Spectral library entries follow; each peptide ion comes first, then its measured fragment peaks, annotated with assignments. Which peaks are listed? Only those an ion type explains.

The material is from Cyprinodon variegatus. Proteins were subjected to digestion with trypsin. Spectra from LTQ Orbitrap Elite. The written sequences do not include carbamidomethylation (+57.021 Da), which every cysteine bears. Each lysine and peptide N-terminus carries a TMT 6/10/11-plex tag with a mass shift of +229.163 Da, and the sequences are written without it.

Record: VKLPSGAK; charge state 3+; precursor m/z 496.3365
230.170: 100 = whole tag; 301.244: 16 = a1; 329.239: 12 = b1; 376.277: 12 = y1; 504.334: 12 = y3; 520.846: 4 = b6^2+; 591.366: 15 = y4; 686.496: 39 = b2
688.419: 56 = y5; 771.585: 31 = a3; 799.578: 14 = b3; 801.502: 10 = y6; 1158.756: 11 = y7
Certainty: near certain, 99%

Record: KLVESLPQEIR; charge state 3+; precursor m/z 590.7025
175.119: 21 = y1; 230.171: 56 = whole tag; 271.177: 6 = y2-NH3; 288.203: 38 = y2; 355.162: 19 = PQE internal; 468.244: 6 = LPQE internal; 559.433: 28 = a1; 587.430: 38 = b1
625.331: 12 = y5-NH3; 642.357: 38 = y5; 672.517: 35 = a2; 700.512: 25 = b2; 799.582: 21 = b3; 842.473: 18 = y7; 900.627: 18 = a4; 928.618: 60 = b4
971.513: 17 = y8; 997.642: 17 = b5-H2O; 1015.655: 100 = b5; 1070.582: 15 = y9; 1100.742: 32 = a6; 1110.728: 13 = b6-H2O; 1128.739: 45 = b6; 1183.669: 16 = y10
1225.796: 5 = b7; 1770.088: 45 = precursor
Certainty: near certain, 99%